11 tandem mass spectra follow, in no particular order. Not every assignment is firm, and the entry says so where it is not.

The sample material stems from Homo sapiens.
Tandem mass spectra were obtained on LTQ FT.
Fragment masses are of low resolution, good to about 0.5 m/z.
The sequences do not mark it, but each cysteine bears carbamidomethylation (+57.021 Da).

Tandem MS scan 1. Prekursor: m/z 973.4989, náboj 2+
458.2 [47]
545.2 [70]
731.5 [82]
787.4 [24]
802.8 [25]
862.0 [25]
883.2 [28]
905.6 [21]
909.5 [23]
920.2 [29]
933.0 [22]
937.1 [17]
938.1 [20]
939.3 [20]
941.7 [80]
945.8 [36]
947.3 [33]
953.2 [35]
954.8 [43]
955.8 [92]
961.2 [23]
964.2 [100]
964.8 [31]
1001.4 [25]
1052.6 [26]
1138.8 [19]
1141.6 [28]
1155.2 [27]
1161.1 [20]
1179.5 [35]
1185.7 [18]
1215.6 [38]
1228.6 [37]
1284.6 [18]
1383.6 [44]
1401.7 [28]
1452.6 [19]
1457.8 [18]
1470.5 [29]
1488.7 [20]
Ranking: unidentified
Observed mass: 1944.983 Da

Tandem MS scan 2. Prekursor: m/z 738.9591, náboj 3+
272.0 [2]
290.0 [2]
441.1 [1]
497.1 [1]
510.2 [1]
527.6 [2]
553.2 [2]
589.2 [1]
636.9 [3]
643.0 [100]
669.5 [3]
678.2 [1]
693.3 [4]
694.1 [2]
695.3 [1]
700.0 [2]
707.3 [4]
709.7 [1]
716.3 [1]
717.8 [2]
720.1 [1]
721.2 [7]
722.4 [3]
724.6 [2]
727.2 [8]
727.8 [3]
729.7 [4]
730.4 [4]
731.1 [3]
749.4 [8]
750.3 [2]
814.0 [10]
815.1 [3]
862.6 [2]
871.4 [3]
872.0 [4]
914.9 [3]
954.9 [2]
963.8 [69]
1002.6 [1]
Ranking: not identified
Observed mass: 2213.855 Da

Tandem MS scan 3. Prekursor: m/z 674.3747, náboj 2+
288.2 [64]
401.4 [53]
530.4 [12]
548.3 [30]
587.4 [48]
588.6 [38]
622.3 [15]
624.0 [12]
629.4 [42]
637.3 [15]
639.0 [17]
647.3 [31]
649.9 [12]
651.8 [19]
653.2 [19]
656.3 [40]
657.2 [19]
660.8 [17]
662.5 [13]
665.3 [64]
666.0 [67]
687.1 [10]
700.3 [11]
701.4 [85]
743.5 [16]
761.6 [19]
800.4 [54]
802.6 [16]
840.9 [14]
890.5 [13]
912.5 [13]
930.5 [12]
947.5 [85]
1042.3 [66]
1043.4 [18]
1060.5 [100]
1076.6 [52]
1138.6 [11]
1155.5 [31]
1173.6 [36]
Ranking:
- QKP(ox)FALFVP(ox)P(ox)R (prob. 55%)
Observed mass: 1346.735 Da
Annotation: 288.2: y2; 401.4: y3; 587.4: b10(2+); 647.3: y5; 665.3: p-H2O(2+); 701.4: b6; 743.5: y6-NH3; 930.5: b8-NH3; 947.5: b8; 1060.5: b9; 1173.6: b10

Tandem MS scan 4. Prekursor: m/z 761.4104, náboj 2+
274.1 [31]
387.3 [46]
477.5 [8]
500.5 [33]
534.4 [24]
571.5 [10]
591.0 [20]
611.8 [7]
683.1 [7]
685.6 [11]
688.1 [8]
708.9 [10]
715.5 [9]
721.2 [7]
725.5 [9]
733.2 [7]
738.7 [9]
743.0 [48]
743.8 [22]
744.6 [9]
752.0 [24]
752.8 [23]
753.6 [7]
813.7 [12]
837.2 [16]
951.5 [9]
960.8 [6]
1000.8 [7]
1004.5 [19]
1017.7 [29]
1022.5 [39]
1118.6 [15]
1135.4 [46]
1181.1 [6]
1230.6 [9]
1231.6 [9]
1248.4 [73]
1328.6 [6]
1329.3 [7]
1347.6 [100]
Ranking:
- LASDP(ox)ALRS(ph)KLVR (prob. 80%)
- LAS(ph)DP(ox)ALRSKLVR (prob. 10%)
These differ only in where the modification sits.
Protein: Bcl-2-like protein 12 (BCL2L12, Q9HB09)
Location: 144-156
Protein's organism: Homo sapiens
Observed mass: 1520.806 Da
Annotation under the best match: 274.1: y2; 387.3: y3; 500.5: b5; 951.5: y7; 1004.5: y8-H2O; 1022.5: y8; 1118.6: y9-NH3 or b10-NH3; 1135.4: b10 or y9; 1230.6: b11-H2O; 1231.6: b11-NH3; 1248.4: b11; 1347.6: b12

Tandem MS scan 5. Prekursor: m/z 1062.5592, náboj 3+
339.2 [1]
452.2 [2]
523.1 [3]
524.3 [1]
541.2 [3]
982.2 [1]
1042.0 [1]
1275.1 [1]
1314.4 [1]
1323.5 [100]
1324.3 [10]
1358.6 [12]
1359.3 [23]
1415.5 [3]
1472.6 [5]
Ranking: unidentified
Observed mass: 3184.656 Da

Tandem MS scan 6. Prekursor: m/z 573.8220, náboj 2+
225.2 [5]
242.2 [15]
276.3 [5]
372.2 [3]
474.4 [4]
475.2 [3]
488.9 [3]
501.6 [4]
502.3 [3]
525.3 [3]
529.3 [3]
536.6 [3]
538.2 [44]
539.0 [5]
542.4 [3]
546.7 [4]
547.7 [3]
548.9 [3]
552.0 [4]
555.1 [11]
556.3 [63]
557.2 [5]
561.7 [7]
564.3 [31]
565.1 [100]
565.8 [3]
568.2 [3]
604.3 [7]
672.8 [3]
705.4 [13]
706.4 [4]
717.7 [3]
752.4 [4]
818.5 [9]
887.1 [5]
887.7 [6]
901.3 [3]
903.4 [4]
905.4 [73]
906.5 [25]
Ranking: no peptide assigned
Observed mass: 1145.629 Da

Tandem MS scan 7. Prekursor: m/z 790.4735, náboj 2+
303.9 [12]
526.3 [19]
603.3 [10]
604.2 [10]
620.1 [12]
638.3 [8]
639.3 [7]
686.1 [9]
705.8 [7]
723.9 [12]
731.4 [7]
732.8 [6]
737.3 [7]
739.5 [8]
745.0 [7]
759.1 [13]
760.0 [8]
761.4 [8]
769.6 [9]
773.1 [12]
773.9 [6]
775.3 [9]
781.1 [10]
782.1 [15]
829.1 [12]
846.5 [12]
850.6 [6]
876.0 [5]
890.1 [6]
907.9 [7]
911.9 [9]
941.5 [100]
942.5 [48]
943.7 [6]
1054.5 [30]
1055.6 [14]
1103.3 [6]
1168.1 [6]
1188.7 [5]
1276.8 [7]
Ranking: no reliable match
Observed mass: 1578.932 Da

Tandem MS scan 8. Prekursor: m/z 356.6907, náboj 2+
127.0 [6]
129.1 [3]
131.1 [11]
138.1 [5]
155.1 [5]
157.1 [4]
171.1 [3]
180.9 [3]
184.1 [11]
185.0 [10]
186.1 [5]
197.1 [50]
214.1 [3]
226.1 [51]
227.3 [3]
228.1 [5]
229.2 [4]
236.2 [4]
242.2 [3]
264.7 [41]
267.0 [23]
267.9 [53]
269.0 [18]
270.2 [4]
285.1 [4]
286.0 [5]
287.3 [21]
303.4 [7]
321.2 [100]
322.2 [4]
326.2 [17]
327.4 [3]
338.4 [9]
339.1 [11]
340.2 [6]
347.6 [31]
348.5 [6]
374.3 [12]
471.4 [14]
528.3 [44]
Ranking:
- AP(ox)GPAQR (prob. 99%)
Backbone bonds with an ion: 4 of 6
Observed mass: 711.367 Da
Order not fixed by the main ion series: A1-P2, Q6-R7
Annotation: 214.1: a3; 242.2: b3; 264.7: y5(2+); 285.1: y2-H2O; 303.4: y2; 321.2: y6(2+) or b4-H2O; 339.1: b4; 347.6: p-H2O(2+); 374.3: y3; 471.4: y4; 528.3: y5

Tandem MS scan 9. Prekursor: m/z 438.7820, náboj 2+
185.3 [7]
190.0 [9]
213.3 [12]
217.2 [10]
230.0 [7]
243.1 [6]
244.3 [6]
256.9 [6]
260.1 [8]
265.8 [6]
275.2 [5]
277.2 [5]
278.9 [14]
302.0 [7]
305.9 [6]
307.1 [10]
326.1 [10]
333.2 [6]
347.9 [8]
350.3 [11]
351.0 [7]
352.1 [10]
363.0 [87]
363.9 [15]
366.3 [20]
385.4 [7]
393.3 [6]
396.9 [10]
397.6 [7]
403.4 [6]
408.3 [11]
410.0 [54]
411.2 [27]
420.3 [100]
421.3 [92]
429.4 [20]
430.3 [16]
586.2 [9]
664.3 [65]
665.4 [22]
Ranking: unassigned
Observed mass: 875.549 Da

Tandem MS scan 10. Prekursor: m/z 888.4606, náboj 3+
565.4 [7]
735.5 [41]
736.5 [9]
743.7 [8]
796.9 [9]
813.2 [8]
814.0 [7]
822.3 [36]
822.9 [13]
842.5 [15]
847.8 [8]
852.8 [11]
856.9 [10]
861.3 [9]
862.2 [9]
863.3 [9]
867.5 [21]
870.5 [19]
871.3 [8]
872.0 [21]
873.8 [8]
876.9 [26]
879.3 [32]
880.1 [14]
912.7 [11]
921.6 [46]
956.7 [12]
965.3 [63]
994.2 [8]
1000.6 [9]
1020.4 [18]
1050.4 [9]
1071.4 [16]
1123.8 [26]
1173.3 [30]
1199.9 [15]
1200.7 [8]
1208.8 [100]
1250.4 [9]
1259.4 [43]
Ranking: unidentified
Observed mass: 2662.360 Da

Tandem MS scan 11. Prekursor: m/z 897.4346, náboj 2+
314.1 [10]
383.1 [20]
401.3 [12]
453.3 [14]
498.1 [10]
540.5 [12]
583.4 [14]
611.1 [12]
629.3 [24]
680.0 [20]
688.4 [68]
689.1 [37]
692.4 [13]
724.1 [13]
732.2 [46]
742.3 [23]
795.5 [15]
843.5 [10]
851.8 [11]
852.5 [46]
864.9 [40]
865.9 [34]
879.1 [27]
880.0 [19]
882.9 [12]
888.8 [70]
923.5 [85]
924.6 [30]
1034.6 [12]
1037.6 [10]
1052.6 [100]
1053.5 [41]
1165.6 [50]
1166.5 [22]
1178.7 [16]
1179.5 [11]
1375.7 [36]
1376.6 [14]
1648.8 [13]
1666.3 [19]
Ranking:
- (-nh3)-CSTSPLLEACEFLRK (prob. 99%)
Backbone bonds with an ion: 7 of 14
Protein: Lactotransferrin (LTF, P02788)
Location: 696-710
Protein's organism: Homo sapiens
Observed mass: 1792.855 Da
Order not fixed by the main ion series: C1-T3, P5-L6, E11-K15
Annotation: 314.1: b3-H2O; 401.3: b4-H2O; 453.3: y7-H2O(2+); 498.1: b5-H2O; 583.4: y9(2+); 611.1: b6-H2O; 629.3: b6; 688.4: y11(2+); 692.4: y5; 732.2: y12(2+); 742.3: b7; 852.5: y6; 888.8: p-H2O(2+); 923.5: y7; 924.6: y7 13C; 1034.6: y8-H2O; 1052.6: y8; 1053.5: y8 13C; 1165.6: y9; 1166.5: y9 13C; 1375.7: y11; 1376.6: y11 13C